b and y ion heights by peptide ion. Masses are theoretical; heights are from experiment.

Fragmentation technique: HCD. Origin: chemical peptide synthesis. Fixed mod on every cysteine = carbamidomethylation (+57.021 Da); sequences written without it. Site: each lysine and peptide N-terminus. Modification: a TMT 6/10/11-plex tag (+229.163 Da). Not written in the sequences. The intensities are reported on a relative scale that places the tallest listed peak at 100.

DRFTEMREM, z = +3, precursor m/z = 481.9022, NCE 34
[150.058,31%] (y1)
[251.153,57%] (b2++)
[279.101,4%] (y2)
[345.197,68%] (b1)
[375.211,13%] (b4++)
[435.202,39%] (y3)
[439.732,100%] (b5++)
[505.252,33%] (b6++)
[550.255,34%] (y8++)
[566.242,74%] (y4)
[583.303,4%] (b7++)
[647.824,5%] (b8++)
[695.285,46%] (y5)
[796.333,42%] (y6)
[943.401,15%] (y7)

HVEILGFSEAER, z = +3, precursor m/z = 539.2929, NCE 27
[175.119,4%] (y1)
[233.652,3%] (b2++)
[296.140,2%] (y5++)
[298.174,55%] (b3++)
[304.162,2%] (y2)
[354.716,87%] (b4++)
[367.229,9%] (b1)
[369.674,7%] (y6++)
[375.199,9%] (y3)
[411.258,14%] (b5++)
[439.768,28%] (b6++)
[454.727,9%] (y8++)
[466.298,8%] (b2)
[504.241,13%] (y4)
[511.269,2%] (y9++)
[556.819,1%] (b8++)
[591.273,43%] (y5)
[595.340,63%] (b3)
[708.424,51%] (b4)
[738.342,23%] (y6)
[795.363,100%] (y7)
[821.508,7%] (b5)
[878.530,13%] (b6)
[908.447,23%] (y8)
[1021.531,4%] (y9)

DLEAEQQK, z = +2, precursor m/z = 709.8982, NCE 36
[345.197,100%] (b1)
[376.276,49%] (y1)
[458.281,43%] (b2)
[504.334,30%] (y2)
[587.324,77%] (b3)
[632.393,40%] (y3)
[658.361,42%] (b4)
[761.435,13%] (y4)
[787.404,53%] (b5)
[832.473,45%] (y5)
[915.462,34%] (b6)
[961.515,28%] (y6)
[1043.521,11%] (b7)
[1074.599,27%] (y7)

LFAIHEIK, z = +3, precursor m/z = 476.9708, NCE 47
[343.254,64%] (b1)
[376.276,49%] (y1)
[378.234,4%] (y4++)
[406.255,2%] (b5++)
[470.776,1%] (b6++)
[489.360,38%] (y2)
[490.323,97%] (b2)
[561.360,100%] (b3)
[618.402,21%] (y3)
[674.444,22%] (b4)
[755.461,4%] (y4)

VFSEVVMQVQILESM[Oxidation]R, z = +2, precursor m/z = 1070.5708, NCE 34
[175.119,27%] (y1)
[329.239,100%] (b1)
[409.186,18%] (y3)
[476.307,45%] (b2)
[563.339,18%] (b3)
[692.382,55%] (b4)
[791.450,55%] (b5)
[890.518,55%] (b6)
[1021.559,27%] (b7)
[1149.618,18%] (b8)
[1248.686,9%] (b9)
[1250.623,9%] (y10)

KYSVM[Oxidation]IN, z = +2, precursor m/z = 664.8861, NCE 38
[133.061,16%] (y1)
[246.145,4%] (y2)
[393.180,2%] (y3)
[468.800,100%] (b4++)
[542.317,49%] (b5++)
[587.428,20%] (b1)
[598.859,6%] (b6++)
[750.491,10%] (b2)
[837.523,12%] (b3)
[936.592,11%] (b4)
[1083.627,2%] (b5)

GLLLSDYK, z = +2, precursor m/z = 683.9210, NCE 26
[287.192,6%] (b1)
[376.276,10%] (y1)
[400.276,18%] (b2)
[513.360,24%] (b3)
[539.339,100%] (y2)
[626.444,27%] (b4)
[654.366,9%] (y3)
[713.476,10%] (b5)
[741.398,33%] (y4)
[828.503,90%] (b6)
[854.482,20%] (y5)
[967.566,14%] (y6)
[991.566,4%] (b7)
[1080.650,3%] (y7)